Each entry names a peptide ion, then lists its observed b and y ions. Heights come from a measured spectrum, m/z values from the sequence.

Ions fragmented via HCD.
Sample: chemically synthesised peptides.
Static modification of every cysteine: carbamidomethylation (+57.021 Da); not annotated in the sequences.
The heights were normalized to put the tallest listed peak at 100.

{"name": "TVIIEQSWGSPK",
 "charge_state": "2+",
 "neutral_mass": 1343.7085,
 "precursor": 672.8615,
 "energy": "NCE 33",
 "peak_mz": [147.1128,201.1234,244.1656,314.2074,331.1976,388.2191,427.2915,574.2984,661.3304,789.3890,918.4316,1031.5156,1144.5997],
 "h": [12.00,100.00,31.01,32.01,17.00,18.99,3.00,17.00,25.00,25.00,75.98,68.02,46.00],
 "assignment": ["y(1)","b(2)","y(2)","b(3)","y(3)","y(4)","b(4)","y(5)","y(6)","y(7)","y(8)","y(9)","y(10)"]}

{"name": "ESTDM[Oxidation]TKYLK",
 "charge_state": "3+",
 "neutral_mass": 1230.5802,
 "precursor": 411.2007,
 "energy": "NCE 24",
 "peak_mz": [147.1128,217.0819,260.1969,276.1812,326.7050,400.2227,423.2602,457.7362,508.2601,551.3552,551.7761,652.4028,799.4382,914.4652],
 "h": [15.00,5.00,3.00,2.00,10.00,27.00,8.00,100.00,97.02,2.00,28.00,5.00,2.00,2.00],
 "assignment": ["y(1)","b(2)","y(2)","y(4)^2+","y(5)^2+","y(6)^2+","y(3)","y(7)^2+","y(8)^2+","y(4)","y(9)^2+","y(5)","y(6)","y(7)"]}

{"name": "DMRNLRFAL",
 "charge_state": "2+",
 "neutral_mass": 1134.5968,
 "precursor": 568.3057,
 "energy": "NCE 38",
 "peak_mz": [132.1019,203.1390,247.0747,393.7056,403.1758,445.2720,467.2398,502.7584,506.3085,510.7922,517.2188,619.3926,630.3028,733.4355],
 "h": [7.00,6.00,3.00,11.00,3.00,3.00,1.00,3.00,7.00,100.00,5.00,6.00,4.00,15.00],
 "assignment": ["y(1)","y(2)","b(2)","b(6)^2+","b(3)","y(7)^2+","b(7)^2+","b(8)^2+","y(4)","y(8)^2+","b(4)","y(5)","b(5)","y(6)"]}

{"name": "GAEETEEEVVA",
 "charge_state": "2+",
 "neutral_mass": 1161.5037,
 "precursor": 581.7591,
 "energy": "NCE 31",
 "peak_mz": [129.0659,189.1234,258.1085,387.1510,488.1987,617.2413,746.2839,875.3265,974.3949],
 "h": [15.00,99.02,21.00,17.00,14.00,15.00,39.99,100.00,45.00],
 "assignment": ["b(2)","y(2)","b(3)","b(4)","b(5)","b(6)","b(7)","b(8)","b(9)"]}

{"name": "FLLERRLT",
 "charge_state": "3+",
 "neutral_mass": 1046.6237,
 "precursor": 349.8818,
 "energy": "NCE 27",
 "peak_mz": [120.0655,261.1598,273.1795,337.7008,394.2429,450.7849],
 "h": [2.00,2.00,7.00,2.00,77.00,100.00],
 "assignment": ["y(1)","b(2)","y(4)^2+","y(5)^2+","y(6)^2+","y(7)^2+"]}

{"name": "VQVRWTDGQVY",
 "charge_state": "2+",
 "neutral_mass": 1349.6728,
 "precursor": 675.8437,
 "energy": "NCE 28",
 "peak_mz": [182.0812,228.1343,281.1496,327.2027,443.2325,471.7432,483.3038,535.7725,585.3067,669.3831,770.4308,885.4577,942.4792,1024.4846,1070.5377,1123.5531,1169.6062],
 "h": [18.01,20.00,22.00,3.00,4.00,4.00,5.00,38.99,14.00,2.00,9.00,17.00,16.00,4.00,100.00,8.00,11.00],
 "assignment": ["y(1)","b(2)","y(2)","b(3)","b(7)^2+","b(8)^2+","b(4)","b(9)^2+","b(10)^2+","b(5)","b(6)","b(7)","b(8)","y(8)","b(9)","y(9)","b(10)"]}

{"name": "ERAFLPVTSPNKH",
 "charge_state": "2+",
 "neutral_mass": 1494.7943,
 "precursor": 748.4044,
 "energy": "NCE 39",
 "peak_mz": [156.0768,284.1717,286.1510,357.7003,398.2146,495.2674,504.2565,582.2994,617.3406,683.3471,714.3933,813.4617,879.4683,914.5094,1001.5414,1212.6372,1340.7321],
 "h": [100.00,7.00,9.00,8.00,2.00,8.00,11.00,3.00,24.00,2.00,2.00,8.00,3.00,4.00,9.00,7.00,12.00],
 "assignment": ["y(1)","y(2)","b(2)","b(6)^2+","y(3)","y(4)","b(4)","y(5)","b(5)","y(6)","b(6)","b(7)","y(8)","b(8)","b(9)","b(11)","b(12)"]}

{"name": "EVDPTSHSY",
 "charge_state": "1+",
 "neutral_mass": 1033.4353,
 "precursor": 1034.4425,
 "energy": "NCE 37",
 "peak_mz": [229.1183,269.1132,344.1452,406.1721,493.2041,542.2457,594.2518,629.2777,691.3046,766.3366],
 "h": [4.00,15.00,12.00,100.00,37.01,5.00,13.00,13.00,54.98,7.00],
 "assignment": ["b(2)","y(2)","b(3)","y(3)","y(4)","b(5)","y(5)","b(6)","y(6)","b(7)"]}

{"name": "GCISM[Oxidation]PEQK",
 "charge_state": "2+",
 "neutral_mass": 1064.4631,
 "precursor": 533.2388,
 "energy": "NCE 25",
 "peak_mz": [147.1128,218.0594,275.1714,331.1435,418.1755,424.7128,501.2667,504.7281,565.2109,648.3021,735.3342,791.3062,848.4182,919.3648],
 "h": [6.00,93.99,5.00,20.00,6.00,11.00,41.99,9.00,8.00,14.00,100.00,1.00,70.02,3.00],
 "assignment": ["y(1)","b(2)","y(2)","b(3)","b(4)","y(7)^2+","y(4)","y(8)^2+","b(5)","y(5)","y(6)","b(7)","y(7)","b(8)"]}

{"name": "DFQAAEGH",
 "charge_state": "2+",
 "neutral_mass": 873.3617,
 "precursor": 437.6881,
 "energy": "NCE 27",
 "peak_mz": [156.0768,207.0926,213.0982,263.1026,306.6404,342.1408,380.1747,391.1612,413.1779,462.1983,484.2150,612.2736],
 "h": [81.98,3.00,48.00,33.01,8.00,26.00,4.00,15.00,48.00,5.00,100.00,28.00],
 "assignment": ["y(1)","y(4)^2+","y(2)","b(2)","y(6)^2+","y(3)","y(7)^2+","b(3)","y(4)","b(4)","y(5)","y(6)"]}

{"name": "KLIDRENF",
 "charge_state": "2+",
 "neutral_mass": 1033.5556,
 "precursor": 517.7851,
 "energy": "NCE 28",
 "peak_mz": [166.0863,242.1863,280.1292,355.2704,435.2456,470.2973,565.2729,680.2998,755.4410,793.3839,869.4839,906.4680],
 "h": [4.00,9.00,2.00,5.00,7.00,4.00,11.00,23.00,2.00,100.00,3.00,79.00],
 "assignment": ["y(1)","b(2)","y(2)","b(3)","b(7)^2+","b(4)","y(4)","y(5)","b(6)","y(6)","b(7)","y(7)"]}

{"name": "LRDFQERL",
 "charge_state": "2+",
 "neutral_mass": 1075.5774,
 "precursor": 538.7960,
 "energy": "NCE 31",
 "peak_mz": [132.1019,270.1924,288.2030,385.2194,473.2487,482.2540,660.3464,692.3726,789.3890,807.3995],
 "h": [4.00,3.00,5.00,5.00,5.00,100.00,4.00,5.00,5.00,12.00],
 "assignment": ["y(1)","b(2)","y(2)","b(3)","b(7)^2+","y(7)^2+","b(5)","y(5)","b(6)","y(6)"]}

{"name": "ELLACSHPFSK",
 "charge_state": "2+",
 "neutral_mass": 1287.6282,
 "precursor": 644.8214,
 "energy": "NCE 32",
 "peak_mz": [147.1128,234.1448,243.1339,356.2180,381.2133,427.2551,431.6974,467.2160,478.2660,523.7581,580.3000,615.3250,702.3569,811.3767,862.3876,933.4247,1046.5088,1055.4979,1142.5299],
 "h": [10.00,21.00,72.02,15.00,9.00,3.00,15.00,18.99,91.02,30.00,7.00,12.00,30.00,6.00,62.99,100.00,50.98,3.00,1.00],
 "assignment": ["y(1)","y(2)","b(2)","b(3)","y(3)","b(4)","y(7)^2+","y(8)^2+","y(4)","y(9)^2+","y(10)^2+","y(5)","y(6)","b(7)","y(7)","y(8)","y(9)","b(9)","b(10)"]}